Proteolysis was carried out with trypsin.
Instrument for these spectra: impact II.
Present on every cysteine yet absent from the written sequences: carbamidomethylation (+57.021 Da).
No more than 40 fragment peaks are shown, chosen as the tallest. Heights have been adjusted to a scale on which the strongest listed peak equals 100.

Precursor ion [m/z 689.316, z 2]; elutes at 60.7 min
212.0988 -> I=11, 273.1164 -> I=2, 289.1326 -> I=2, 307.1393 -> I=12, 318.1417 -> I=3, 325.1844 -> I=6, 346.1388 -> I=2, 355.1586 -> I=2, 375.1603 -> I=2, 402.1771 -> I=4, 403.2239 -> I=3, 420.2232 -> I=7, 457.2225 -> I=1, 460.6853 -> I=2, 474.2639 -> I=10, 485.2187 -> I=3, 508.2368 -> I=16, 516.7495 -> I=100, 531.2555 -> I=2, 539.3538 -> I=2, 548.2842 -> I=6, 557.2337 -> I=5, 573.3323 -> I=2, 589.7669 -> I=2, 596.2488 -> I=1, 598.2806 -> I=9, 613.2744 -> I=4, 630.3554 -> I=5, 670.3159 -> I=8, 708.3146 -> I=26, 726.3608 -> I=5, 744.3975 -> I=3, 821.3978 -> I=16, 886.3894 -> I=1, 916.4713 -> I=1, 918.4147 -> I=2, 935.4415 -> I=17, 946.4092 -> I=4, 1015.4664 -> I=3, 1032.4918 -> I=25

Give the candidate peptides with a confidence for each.
1. [Gln->pyro-Glu]-QAYPNLCQLCK | 99%

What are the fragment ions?
y_2 +CK	307.1393
y_3 +L	420.2232
y_4 +Q	548.2842
y_5 +C	708.3146
y_6 +L	821.3978
y_7 +N	935.4415
y_8 +P	1032.4918
y_8²⁺	516.7495
y_9²⁺ +Y	598.2806
b_3 +[Gln->pyro-Glu]-QAY	346.1388
b_5 +PN	557.2337
b_6 +L	670.3159
y_2-H2O	289.1326
y_4-NH3	531.2555
y_7-NH3	918.4147
y_8-NH3	1015.4664
y_8-NH3²⁺	508.2368
y_9-NH3²⁺	589.7669
a_3	318.1417
PNL internal	325.1844
LCQ internal	402.1771
PNLC internal	485.2187
PNLCQ internal	613.2744
PNLCQL internal	726.3608

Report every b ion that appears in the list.
b3, b5 and b6.

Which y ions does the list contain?
y2, y3, y4, y5, y6, y7, y8 and y9.

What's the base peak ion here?
That's y_8²⁺ at m/z 516.7495, in other words the last 8 residues (PNLCQLCK), charge 2+.